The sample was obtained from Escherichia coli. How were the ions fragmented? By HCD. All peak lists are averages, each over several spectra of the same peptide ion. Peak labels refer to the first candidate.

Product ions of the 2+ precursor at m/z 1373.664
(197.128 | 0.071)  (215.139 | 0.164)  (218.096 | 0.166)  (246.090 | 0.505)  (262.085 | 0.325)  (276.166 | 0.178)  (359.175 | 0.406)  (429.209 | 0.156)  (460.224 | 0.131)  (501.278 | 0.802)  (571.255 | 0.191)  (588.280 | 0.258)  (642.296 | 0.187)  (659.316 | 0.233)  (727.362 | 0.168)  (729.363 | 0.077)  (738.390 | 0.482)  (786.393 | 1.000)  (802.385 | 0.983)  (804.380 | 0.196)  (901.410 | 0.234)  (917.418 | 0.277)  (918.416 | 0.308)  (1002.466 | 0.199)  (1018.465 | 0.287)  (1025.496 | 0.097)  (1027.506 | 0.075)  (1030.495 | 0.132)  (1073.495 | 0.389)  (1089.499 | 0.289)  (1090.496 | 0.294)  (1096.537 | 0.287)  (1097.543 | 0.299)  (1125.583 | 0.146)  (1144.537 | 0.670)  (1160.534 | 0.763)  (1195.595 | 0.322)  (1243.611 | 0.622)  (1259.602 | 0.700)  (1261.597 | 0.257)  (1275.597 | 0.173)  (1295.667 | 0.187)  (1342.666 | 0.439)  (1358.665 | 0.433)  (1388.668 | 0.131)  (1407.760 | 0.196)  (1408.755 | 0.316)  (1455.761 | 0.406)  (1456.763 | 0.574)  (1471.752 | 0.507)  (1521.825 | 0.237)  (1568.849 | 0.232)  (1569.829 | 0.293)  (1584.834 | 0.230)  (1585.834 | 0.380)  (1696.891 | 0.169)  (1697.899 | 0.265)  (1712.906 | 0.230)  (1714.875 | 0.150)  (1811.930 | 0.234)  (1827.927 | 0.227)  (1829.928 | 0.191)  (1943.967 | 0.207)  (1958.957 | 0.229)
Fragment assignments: y2+ = 276.17, y4+ = 501.28, y7+ = 802.39, y8+ = 917.42, y9+ = 1018.47, y10+ = 1089.50, y11+ = 1160.53, y12+ = 1259.60, y13+ = 1358.67, y14+ = 1471.75, y15+ = 1584.83, y17+ = 1712.91, y18+ = 1827.93, y19+ = 1958.96, b2+ = 246.09, b3+ = 359.18, b4+ = 460.22, b6+ = 588.28, b7+ = 659.32, b14+ = 1388.67, b19+ = 1829.93, y6-H2O+ = 727.36, y7-CH4SO+ = 738.39, y10-CH4SO+ = 1025.50, y11-CH4SO+ = 1096.54, y12-CH4SO+ = 1195.60, y14-CH4SO+ = 1407.76, b6-NH3+ = 571.26, b7-NH3+ = 642.30, b19-H2O+ = 1811.93, a2+ = 218.10, internal IT-H2O = 197.13, internal IT = 215.14, y8+ 13C = 918.42, y10+ 13C = 1090.50, y11-CH4SO+ 13C = 1097.54, y14-CH4SO+ 13C = 1408.76, y15+ 13C = 1585.83
Likeliest peptide: NMITGAAQ[Deamidated]MDGAILVVAATDGPM[Oxidation]PQTR
Estimated confidence: almost certain
Next best: nothing close
Explained intensity: 61%; Bonds covered: 19 of 26; Stretches of unproven order: N1-M2, G5-A6, G11-A12, G21-M23, P24-Q25, T26-R27